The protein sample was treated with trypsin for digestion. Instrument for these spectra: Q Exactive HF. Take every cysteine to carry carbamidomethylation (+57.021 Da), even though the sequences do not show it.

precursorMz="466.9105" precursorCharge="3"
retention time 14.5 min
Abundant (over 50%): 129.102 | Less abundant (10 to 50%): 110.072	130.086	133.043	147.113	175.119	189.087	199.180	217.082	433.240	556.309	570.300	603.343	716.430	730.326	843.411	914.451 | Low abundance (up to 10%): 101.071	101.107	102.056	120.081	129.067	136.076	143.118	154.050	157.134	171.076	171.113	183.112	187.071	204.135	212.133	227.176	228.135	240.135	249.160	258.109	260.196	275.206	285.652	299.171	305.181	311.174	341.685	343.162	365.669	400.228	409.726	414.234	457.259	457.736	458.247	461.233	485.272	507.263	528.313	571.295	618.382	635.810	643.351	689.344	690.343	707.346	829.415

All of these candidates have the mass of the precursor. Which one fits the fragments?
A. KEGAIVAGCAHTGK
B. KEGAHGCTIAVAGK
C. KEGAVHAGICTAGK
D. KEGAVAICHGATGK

KEGAVAICHGATGK, labeled D.

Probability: 99%
Matched peaks:
- 129.102: y1-18
- 110.072: immonium H
- 147.113: y1
- 130.086: y1-17
- 570.300: y6
- 730.326: y7
- 914.451: y9
- 433.240: y5
- 556.309: b6
- 133.043: immonium C(cam)
- 843.411: y8
- 204.135: y2
- 258.109: int. EGA
- 228.135: int. GAV
- 571.295: y12^2+
- 635.810: y13^2+
- 285.652: y6^2+
- 485.272: b5
- 240.135: b2-18
- 101.107: a1
- 305.181: y3
- 507.263: y10^2+
- 299.171: int. GAVA
- 102.056: immonium E
- 365.669: y7^2+
- 461.233: p-17^3+
- 829.415: b8
- 528.313: a6